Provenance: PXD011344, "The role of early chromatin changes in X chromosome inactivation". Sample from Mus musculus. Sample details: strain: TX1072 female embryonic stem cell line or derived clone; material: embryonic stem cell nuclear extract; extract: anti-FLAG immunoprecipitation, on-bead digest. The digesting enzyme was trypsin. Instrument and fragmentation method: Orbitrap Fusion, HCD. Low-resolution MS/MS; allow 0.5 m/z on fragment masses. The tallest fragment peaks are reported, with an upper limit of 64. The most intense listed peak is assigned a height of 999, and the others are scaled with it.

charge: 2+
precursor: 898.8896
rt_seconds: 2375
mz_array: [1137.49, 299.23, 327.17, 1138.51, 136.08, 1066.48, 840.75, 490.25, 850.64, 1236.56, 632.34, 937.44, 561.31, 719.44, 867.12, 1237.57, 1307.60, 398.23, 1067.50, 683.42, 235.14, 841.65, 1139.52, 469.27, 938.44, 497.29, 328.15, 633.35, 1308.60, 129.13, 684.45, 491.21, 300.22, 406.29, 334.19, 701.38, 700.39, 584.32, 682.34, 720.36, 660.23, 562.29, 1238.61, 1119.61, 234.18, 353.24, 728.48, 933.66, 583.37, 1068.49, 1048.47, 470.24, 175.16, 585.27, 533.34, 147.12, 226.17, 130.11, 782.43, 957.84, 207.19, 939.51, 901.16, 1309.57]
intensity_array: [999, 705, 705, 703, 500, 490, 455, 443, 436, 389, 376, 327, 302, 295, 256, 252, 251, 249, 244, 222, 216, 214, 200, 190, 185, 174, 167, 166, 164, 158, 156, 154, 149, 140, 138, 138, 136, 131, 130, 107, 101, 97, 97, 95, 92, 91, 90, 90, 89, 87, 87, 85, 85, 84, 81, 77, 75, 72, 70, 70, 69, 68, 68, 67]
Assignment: YYYAVAECDSPETASK 0.99
Modifications: none
Matched intensity: 61%
Bond coverage: 11 of 15
Species: Mus musculus
Observed mass: 1795.765 Da
Annotation: 129.13 y1-H2O, 147.12 y1, 234.18 y2, 299.23 a2, 327.17 b2, 406.29 y4, 469.27 y9²⁺, 490.25 b3, 491.21 b3+i, 533.34 a4, 561.31 b4, 562.29 b4+i, 632.34 y6, 633.35 y6+i, 660.23 b5, 701.38 y7-H2O, 719.44 y7, 720.36 y7+i, 937.44 y9, 938.44 y9+i, 1048.47 y10-H2O, 1066.48 y10, 1067.50 y10+i, 1137.49 y11, 1138.51 y11+i, 1236.56 y12, 1237.57 y12+i, 1307.60 y13, 1308.60 y13+i